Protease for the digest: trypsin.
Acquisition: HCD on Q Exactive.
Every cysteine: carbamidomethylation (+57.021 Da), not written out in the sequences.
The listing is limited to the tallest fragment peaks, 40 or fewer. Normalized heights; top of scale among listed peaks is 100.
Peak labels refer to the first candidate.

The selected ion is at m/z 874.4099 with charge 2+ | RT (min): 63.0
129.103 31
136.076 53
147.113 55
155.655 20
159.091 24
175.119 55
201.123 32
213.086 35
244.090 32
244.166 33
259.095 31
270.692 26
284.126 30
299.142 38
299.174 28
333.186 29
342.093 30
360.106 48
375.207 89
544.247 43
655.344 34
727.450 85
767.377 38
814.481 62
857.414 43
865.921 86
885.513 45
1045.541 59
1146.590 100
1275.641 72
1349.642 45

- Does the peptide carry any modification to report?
  No, there is none to report.

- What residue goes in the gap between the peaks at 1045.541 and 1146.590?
  That is a gap of 101.049, so it matches threonine (T) (residue mass 101.048).

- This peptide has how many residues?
  Number of residues: 16.

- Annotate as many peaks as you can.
  175.119 y1 +R, 333.186 y3 +TG, 727.450 y7, 814.481 y8 +S, 885.513 y9 +A, 1045.541 y10 +C, 1146.590 y11 +T, 1275.641 y12 +E, 360.106 b3 +EDD, 342.093 b3-H2O

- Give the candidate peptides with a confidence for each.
  EDDLETCASPALLTGR, 99%

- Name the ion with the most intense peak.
  Peak at m/z 1146.590, assigned y11: the last 11 residues (TCASPALLTGR), charge 1+.

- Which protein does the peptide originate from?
  Leucine-rich repeat and fibronectin type-III domain-containing protein 5 (Lrfn5, Q8BXA0), residues 257 to 272.

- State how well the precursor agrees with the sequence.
  Theory gives m/z 874.4120; the error is then -2.4 ppm.